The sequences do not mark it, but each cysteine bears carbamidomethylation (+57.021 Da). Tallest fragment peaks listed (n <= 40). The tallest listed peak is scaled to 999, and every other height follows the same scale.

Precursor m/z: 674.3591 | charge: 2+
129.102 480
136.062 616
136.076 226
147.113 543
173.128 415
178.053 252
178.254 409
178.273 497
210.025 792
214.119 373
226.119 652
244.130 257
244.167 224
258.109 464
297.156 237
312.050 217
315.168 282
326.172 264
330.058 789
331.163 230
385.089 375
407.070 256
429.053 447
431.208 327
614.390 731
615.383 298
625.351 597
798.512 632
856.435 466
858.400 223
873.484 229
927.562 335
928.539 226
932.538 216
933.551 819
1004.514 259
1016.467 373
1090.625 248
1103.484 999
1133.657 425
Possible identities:
  AGEYEALPEKLK (90%)
Modifications: none | Molecular formula: C61H98N14O20 | Error: -3.4 ppm | Cleavages seen: 5 of 11 | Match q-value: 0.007 | Source protein: Formimidoyltransferase-cyclodeaminase (Ftcd, Q91XD4) | Protein's organism: Mus musculus | Measured neutral mass: 1346.704 Da | Order not fixed by the main ion series: A1-E3, A6-L7, P8-L11
What each peak is:
mz,ion
147.113,y(1)
614.390,y(5)
798.512,y(7)
927.562,y(8)
1090.625,y(9)
258.109,b(3)
129.102,y(1)-H2O
136.076,imm. Y

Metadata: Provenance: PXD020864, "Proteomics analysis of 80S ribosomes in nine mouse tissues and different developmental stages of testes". Sample organism: Mus musculus. Proteolytic enzyme: trypsin. Instrument: Orbitrap Fusion Lumos, HCD.